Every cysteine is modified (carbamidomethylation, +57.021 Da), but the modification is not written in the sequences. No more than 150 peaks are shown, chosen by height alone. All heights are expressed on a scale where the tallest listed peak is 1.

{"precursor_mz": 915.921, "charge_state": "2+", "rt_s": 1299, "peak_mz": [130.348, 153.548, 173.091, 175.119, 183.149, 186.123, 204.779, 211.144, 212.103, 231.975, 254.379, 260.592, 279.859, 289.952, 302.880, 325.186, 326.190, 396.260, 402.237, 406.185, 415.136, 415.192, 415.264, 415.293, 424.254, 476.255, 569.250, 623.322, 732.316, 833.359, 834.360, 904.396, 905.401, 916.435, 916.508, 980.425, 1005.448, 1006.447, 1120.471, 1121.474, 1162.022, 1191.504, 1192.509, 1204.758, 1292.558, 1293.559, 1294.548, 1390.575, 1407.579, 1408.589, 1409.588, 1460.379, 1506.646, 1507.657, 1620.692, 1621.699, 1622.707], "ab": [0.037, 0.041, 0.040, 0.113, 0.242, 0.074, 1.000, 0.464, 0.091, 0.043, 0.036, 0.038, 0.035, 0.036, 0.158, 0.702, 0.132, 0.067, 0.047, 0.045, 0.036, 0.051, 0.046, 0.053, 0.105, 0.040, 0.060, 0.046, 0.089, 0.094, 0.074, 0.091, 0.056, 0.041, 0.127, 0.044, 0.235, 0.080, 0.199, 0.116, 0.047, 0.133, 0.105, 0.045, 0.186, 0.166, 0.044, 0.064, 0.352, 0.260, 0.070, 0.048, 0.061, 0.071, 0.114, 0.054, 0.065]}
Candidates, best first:
1) (+26.02)-IANVDTADTATYYCAR | 0.85
Calculated monoisotopic mass: 1829.8254 Da; Bond coverage: 13 of 15; Protein match: Immunoglobulin heavy variable 8-8 (Ighv8-8, A0A0A6YXQ0); Protein positions: 103-118; Organism: Mus musculus; Observed mass: 1829.827 Da
What each peak is:
y1	175.119
y3	406.185
y4	569.250
y5	732.316
y6	833.359
y7	904.396
y8	1005.448
y9	1120.471
y10	1191.504
y11	1292.558
y12	1407.579
y13	1506.646
y14	1620.692
b2	211.144
b3	325.186
b4	424.254
a2	183.149
a4	396.260
internal-TA	173.091
b3 isotope	326.190
y6 isotope	834.360
y7 isotope	905.401
y8 isotope	1006.447
y9 isotope	1121.474
y10 isotope	1192.509
y11 isotope	1293.559
y12 isotope	1408.589
y12 2nd isotope	1409.588
y13 isotope	1507.657
y14 isotope	1621.699
y14 2nd isotope	1622.707

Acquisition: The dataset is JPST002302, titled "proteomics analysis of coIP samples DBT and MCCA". Taxon: Mus musculus. Experimental condition: genotype: wild type; treatment: IgG control pull-down. For digestion, trypsin was used. How were the spectra acquired? On Q Exactive, using HCD.